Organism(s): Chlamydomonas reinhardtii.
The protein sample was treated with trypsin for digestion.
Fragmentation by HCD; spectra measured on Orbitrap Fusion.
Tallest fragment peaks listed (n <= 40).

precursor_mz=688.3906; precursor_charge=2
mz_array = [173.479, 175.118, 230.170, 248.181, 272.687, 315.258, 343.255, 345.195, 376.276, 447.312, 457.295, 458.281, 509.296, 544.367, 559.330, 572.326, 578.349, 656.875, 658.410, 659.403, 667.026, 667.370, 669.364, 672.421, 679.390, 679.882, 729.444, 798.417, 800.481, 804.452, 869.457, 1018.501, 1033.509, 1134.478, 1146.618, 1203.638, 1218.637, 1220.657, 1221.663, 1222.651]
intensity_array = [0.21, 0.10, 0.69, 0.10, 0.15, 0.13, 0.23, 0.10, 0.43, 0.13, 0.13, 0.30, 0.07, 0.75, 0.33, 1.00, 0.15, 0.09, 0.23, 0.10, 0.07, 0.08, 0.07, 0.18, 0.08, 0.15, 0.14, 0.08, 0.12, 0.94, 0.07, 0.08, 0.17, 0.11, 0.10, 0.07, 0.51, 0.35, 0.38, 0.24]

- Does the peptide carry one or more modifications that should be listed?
  Yes, as follows: a TMT 6/10/11-plex tag on the N-terminus and a TMT 6/10/11-plex tag on K8.

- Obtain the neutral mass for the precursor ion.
  Multiplying (m/z − 1.00728) by 2 gives a neutral mass of 1374.767 Da.

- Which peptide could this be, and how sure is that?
  [+229.1629]-LNDPEAMK[+229.1629] (very strong)

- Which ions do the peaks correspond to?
  b3 = 572.326 | y5 = 804.452 | whole tag = 230.170 | y1 = 376.276 | b1 = 343.255 | y7 = 1033.509 | precursor-NH3^2 = 679.882 | y3 = 578.349 | a1 = 315.258 | b2 = 457.295 | y4-H2O^2 = 345.195 | b5 = 798.417 | precursor-H2O^2 = 679.390 | b6 = 869.457 | b4 = 669.364

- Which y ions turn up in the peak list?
  y1, y3, y5 and y7.

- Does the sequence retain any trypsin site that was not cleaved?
  Zero missed sites.

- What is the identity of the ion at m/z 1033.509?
  At m/z 1033.509 the ion is y7, which denotes the last 7 residues (NDPEAMK), charge 1+.